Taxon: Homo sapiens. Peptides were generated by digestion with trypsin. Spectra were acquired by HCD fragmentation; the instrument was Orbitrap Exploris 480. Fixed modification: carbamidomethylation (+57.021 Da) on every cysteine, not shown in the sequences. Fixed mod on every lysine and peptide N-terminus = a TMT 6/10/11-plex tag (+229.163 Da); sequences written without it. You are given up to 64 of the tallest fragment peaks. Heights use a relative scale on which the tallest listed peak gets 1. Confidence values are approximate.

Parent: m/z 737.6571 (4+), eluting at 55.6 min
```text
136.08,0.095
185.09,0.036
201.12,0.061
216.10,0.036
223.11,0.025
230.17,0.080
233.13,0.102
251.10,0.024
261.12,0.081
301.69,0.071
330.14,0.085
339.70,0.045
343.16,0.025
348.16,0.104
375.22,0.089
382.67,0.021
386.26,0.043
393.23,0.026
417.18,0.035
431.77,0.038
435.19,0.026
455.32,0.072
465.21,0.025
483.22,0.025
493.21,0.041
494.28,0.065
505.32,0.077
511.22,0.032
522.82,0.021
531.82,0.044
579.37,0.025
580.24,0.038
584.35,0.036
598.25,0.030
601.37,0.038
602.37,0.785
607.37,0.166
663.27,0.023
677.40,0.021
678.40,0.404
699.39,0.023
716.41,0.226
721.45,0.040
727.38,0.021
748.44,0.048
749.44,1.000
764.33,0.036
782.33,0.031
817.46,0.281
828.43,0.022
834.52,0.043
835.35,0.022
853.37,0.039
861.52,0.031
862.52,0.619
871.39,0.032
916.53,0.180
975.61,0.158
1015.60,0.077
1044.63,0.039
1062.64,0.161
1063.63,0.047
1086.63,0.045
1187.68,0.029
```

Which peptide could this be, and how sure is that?
  YTIAALLSPYSYSTTAVVTNPKE, probability 99%

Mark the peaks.
immonium Y = 136.08, int(SP) = 185.09, int(LS) = 201.12, int(TN) = 216.10, int(YS-CO) = 223.11, intact tag = 230.17, int(PY-CO) = 233.13, int(YS) = 251.10, int(PY) = 261.12, y3++ = 301.69, int(SPY-H2O) = 330.14, int(SPY) = 348.16, b1+ = 393.23, int(SPYS) = 435.19, int(PK) = 455.32, b2+ = 494.28, y2+ = 505.32, int(PYSY) = 511.22, a3+ = 579.37, int(PYSYS) = 598.25, y3+ = 602.37, b3+ = 607.37, b4+ = 678.40, y4-NH3+ = 699.39, y4+ = 716.41, b5+ = 749.44, y5+ = 817.46, b6+ = 862.52, y6+ = 916.53, b7+ = 975.61, y7+ = 1015.60, b8-H2O+ = 1044.63, b8+ = 1062.64, y8+ = 1086.63, y9+ = 1187.68

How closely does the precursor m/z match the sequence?
m/z (calc) = 737.6572; error = -0.1 ppm.